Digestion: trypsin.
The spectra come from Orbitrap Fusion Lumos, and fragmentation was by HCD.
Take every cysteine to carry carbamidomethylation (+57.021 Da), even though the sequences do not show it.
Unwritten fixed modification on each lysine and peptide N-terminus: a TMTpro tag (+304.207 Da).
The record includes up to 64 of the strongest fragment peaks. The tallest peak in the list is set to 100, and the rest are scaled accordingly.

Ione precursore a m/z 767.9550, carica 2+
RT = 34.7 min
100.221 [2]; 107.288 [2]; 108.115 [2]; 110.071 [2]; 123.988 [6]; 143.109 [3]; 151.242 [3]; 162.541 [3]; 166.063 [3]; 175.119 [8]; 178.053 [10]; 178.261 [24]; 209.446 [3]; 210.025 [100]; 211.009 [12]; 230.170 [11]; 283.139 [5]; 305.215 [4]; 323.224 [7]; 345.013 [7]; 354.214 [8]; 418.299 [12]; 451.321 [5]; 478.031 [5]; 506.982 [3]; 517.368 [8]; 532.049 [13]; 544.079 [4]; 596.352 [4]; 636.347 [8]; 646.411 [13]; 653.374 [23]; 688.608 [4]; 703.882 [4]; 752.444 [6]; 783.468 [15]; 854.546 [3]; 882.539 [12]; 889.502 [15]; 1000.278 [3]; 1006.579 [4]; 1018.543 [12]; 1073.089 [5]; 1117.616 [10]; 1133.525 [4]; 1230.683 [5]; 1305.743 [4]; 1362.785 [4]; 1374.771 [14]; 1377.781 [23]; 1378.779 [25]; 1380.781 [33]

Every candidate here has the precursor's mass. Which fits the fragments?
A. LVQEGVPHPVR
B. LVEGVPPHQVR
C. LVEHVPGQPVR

Choice C (LVEHVPGQPVR). Ion types: b and y; matched: 5 for A, 8 for B and 11 for C.

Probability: 99%
Assignments: y1 (175.119), y6 (653.374), y7 (752.444), y8 (889.502), y9 (1018.543), y10 (1117.616), b1 (418.299), b2 (517.368), b3 (646.411), b4 (783.468), b5 (882.539), y3-NH3 (354.214), y6-NH3 (636.347), a5 (854.546), int(PGQ) (283.139), Imm-H (110.071), cleaved tag (305.215)